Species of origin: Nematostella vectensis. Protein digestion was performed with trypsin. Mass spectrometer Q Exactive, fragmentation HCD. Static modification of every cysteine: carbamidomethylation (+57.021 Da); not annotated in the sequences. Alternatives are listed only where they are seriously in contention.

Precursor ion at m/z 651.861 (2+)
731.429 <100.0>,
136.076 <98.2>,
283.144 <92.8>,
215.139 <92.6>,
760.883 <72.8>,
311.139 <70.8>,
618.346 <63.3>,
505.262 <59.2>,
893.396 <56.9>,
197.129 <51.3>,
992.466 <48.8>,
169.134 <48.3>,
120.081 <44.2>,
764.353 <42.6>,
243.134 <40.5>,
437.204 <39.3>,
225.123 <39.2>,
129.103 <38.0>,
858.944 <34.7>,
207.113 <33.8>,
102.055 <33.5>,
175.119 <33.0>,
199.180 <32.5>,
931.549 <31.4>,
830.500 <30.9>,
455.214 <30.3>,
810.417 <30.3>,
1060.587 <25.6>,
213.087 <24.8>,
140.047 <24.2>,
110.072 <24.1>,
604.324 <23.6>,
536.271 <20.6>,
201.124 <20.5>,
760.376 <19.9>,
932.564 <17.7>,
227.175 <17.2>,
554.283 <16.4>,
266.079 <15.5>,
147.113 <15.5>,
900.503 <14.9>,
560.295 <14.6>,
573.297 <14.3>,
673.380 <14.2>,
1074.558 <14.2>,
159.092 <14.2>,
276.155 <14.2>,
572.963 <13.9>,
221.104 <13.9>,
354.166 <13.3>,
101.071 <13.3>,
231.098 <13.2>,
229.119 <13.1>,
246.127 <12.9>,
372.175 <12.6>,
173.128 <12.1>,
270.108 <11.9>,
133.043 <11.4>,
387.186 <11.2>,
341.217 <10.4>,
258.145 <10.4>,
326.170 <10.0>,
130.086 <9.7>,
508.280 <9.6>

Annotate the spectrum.
| m/z | ion |
|---|---|
| 101.071 | immonium Q |
| 102.055 | a1 |
| 129.103 | y1-H2O |
| 130.086 | y1-NH3 |
| 147.113 | y1 |
| 215.139 | a2 |
| 225.123 | b2-H2O |
| 243.134 | b2 |
| 258.145 | y2-H2O |
| 276.155 | y2 |
| 354.166 | b3-H2O |
| 372.175 | b3 |
| 387.186 | y3-NH3 |
| 455.214 | b4-H2O |
| 505.262 | y4 |
| 554.283 | b5-H2O |
| 618.346 | y5 |
| 731.429 | y6 |
| 830.500 | y7 |
| 931.549 | y8 |
| 1060.587 | y9 |

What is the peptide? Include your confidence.
1. ELETVIITQEK, probability 99%

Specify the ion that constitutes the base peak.
Peak m/z 731.429 -> y6: the last 6 residues (IITQEK), charge 1+.

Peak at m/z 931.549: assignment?
The peak at m/z 931.549 belongs to y8, i.e. the last 8 residues (TVIITQEK), charge 1+.

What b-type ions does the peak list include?
b2 and b3.

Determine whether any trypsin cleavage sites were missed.
Zero.